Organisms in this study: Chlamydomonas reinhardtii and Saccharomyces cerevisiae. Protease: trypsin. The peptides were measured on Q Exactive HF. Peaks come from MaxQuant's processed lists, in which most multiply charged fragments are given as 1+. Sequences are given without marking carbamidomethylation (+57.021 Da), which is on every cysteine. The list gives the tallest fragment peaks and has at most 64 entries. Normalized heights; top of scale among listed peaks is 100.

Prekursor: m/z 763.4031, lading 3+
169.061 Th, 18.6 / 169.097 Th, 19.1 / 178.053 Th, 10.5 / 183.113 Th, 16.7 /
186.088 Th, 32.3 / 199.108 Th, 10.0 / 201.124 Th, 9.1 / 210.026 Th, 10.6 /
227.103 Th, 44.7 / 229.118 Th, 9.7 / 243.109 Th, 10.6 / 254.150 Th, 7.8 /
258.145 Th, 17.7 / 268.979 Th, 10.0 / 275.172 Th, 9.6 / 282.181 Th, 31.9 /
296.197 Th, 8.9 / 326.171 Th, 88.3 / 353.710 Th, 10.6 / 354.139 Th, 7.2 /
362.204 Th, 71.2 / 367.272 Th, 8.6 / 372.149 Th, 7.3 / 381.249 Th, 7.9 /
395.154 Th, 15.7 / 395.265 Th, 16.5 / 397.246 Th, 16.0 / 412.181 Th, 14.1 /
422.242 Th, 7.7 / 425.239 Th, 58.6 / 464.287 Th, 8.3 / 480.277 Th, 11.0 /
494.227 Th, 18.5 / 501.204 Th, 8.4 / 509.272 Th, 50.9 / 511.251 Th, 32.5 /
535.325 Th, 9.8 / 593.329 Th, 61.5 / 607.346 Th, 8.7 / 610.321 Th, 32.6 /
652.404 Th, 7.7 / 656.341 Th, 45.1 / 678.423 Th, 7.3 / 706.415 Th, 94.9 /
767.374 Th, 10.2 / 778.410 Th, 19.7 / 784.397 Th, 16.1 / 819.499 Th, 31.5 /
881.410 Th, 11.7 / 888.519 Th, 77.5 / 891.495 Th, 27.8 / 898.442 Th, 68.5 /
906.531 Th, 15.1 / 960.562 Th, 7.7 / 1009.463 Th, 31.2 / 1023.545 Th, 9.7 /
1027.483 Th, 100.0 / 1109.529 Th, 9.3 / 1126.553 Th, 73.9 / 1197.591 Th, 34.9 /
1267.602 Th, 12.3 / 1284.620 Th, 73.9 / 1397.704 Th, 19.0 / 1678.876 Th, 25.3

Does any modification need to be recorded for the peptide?
The answer is no.

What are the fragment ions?
y2 (275.172); y3 (362.204); y4 (509.272); y5 (656.341); y6 (784.397); y7 (898.442); y8 (1027.483); y9 (1126.553); y10 (1197.591); y11 (1284.620); y12 (1397.704); y15 (1678.876); b2 (186.088); b4 (412.181); b5 (511.251); b6 (610.321); b8 (778.410); b9 (891.495); y2-NH3 (258.145); y6-NH3 (767.374); y7-NH3 (881.410); y9-NH3 (1109.529); y11-NH3 (1267.602); b2-NH3 (169.061); b4-NH3 (395.154); b5-NH3 (494.227); PA internal (169.097); IS-H2O internal (183.113); PE-CO internal (199.108); IS internal (201.124); PE internal (227.103); EV internal (229.118); NQ internal (243.109); PAI internal (282.181); VVP internal (296.197); PEV internal (326.171); ENQ-H2O internal (354.139); ENQ internal (372.149); VPAI internal (381.249); PAII internal (395.265); PEVV internal (425.239); PEVVPA internal (593.329)

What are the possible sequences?
ANPEVVPAIISAVENQFFSQK (0.99)

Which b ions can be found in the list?
b2, b4, b5, b6, b8 and b9.

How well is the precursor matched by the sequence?
m/z (calc) = 763.4022; error = +1.1 ppm.

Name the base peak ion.
That peak, m/z 1027.483, is y8: the last 8 residues (ENQFFSQK), charge 1+.

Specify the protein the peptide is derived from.
Acetyl-coenzyme A synthetase 2 (ACS2, P52910, Saccharomyces cerevisiae), residues 661 to 681.